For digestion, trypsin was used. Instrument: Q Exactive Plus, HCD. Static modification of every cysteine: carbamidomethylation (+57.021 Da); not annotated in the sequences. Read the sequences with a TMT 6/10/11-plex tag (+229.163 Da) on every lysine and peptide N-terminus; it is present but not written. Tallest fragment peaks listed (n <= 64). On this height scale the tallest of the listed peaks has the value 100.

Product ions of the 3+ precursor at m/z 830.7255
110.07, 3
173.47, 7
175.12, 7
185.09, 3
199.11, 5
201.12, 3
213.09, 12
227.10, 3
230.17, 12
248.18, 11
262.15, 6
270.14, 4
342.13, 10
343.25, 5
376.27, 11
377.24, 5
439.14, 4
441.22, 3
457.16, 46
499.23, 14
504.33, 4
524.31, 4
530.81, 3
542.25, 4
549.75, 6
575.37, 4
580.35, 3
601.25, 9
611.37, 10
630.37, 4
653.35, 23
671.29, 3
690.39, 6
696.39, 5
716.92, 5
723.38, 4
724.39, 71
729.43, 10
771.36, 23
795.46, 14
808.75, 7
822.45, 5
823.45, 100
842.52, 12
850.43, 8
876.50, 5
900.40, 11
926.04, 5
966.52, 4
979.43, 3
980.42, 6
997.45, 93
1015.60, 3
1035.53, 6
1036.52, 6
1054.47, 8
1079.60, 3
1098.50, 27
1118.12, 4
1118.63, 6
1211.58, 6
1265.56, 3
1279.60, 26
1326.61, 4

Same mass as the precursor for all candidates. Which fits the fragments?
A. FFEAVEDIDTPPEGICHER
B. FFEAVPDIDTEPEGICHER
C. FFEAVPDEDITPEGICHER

Best fit: C
Looking at matched b and y ions, we get 12 for A, 13 for B and 18 for C.

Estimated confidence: 90%
Assignments:
  823.45 b5
  997.45 y8
  724.39 b4
  457.16 internal-PDED
  1098.50 y9
  1279.60 b9
  653.35 b3
  771.36 y6
  499.23 y8 2+
  795.46 a5
  230.17 tag ion
  213.09 internal-PD
  900.40 y7
  342.13 internal-PDE
  601.25 y4
  175.12 y1
  1035.53 b7
  1211.58 y10
  549.75 y9 2+
  980.42 y8-NH3
  696.39 a4
  377.24 b1
  199.11 internal-TP
  524.31 b2
  1326.61 y11
  441.22 y3
  671.29 internal-PDEDIT
  110.07 immonium H
  185.09 internal-PD-CO
  227.10 internal-PE
  979.43 y8-H2O